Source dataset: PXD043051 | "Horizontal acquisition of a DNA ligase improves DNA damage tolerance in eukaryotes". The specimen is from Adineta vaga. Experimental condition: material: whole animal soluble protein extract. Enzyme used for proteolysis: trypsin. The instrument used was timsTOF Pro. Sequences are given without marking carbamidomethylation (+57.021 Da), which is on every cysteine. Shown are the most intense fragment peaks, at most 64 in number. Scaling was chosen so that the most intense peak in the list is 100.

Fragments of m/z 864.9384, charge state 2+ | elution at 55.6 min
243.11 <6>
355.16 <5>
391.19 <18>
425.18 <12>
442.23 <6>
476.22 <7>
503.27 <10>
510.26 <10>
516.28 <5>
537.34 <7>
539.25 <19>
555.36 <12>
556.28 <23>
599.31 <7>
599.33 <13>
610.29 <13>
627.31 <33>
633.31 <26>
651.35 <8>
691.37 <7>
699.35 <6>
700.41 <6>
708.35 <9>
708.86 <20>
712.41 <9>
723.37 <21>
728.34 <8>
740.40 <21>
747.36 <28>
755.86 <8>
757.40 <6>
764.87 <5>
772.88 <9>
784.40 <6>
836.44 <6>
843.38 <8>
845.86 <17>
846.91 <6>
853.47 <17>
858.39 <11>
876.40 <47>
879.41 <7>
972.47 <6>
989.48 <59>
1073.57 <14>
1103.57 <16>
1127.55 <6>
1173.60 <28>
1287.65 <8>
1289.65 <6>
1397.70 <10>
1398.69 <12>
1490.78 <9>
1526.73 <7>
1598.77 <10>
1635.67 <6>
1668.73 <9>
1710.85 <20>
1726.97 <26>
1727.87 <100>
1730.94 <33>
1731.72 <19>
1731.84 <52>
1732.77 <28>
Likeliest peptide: ALEQNALLENELDEK [confident]
Formula: C73H121N19O29 | Theoretical neutral mass: 1727.8578 Da | Precursor mass error: +2.6 ppm | Explained intensity: 44%
Annotated peaks:
y(8) 989.48
y(7) 876.40
b(6) 627.31
y(10) 1173.60
y(6) 747.36
y(5) 633.31
b(5) 556.28
b(7)-NH3 723.37
b(7) 740.40
b(5)-NH3 539.25
y(3) 391.19
b(8) 853.47
b(6)-NH3 610.29
y(12)-NH3 1398.69
y(7)-H2O 858.39
y(12)-H2O 1397.70
y(12)^2+ 708.35
y(13)^2+ 772.88
y(11) 1287.65
y(13)-H2O 1526.73
int(QN) 243.11
y(12)-H2O^2+ 699.35
b(8)-NH3 836.44
y(8)-NH3 972.47
b(4) 442.23